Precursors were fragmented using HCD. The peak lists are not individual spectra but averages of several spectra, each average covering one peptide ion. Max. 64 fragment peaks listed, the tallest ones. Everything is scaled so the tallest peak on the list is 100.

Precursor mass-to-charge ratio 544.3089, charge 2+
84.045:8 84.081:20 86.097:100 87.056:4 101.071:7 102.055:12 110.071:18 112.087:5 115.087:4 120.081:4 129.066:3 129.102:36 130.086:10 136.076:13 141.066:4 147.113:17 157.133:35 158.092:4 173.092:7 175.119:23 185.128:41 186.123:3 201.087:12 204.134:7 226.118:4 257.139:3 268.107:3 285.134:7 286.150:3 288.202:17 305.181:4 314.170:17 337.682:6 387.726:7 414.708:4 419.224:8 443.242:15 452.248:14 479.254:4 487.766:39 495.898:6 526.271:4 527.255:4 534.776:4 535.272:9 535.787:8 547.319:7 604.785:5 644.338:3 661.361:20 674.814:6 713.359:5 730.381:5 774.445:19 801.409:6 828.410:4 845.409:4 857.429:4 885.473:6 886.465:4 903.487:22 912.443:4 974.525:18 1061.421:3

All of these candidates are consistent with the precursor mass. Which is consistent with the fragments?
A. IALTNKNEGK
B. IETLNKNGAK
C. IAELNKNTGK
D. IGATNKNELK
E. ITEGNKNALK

Candidate C, IAELNKNTGK. Series b and y, matched ions: 7 for A, 3 for B, 14 for C, 5 for D and 5 for E.

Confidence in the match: 99%
Identified fragments:
  84.045 E-18 immonium
  84.081 K-17 immonium
  86.097 L/I immonium
  87.056 N immonium
  102.055 E immonium
  129.102 y1-18
  130.086 y1-17
  147.113 y1
  157.133 a2
  173.092 AE-28 internal
  185.128 b2
  186.123 y2-18
  201.087 AE internal
  204.134 y2
  305.181 y3
  314.170 b3
  387.726 y7^2
  419.224 y4
  443.242 y8-18^2
  452.248 y8^2
  479.254 y9-17^2
  487.766 y9^2
  547.319 y5
  644.338 y6-17
  661.361 y6
  774.445 y7
  885.473 y8-18
  886.465 y8-17
  903.487 y8
  974.525 y9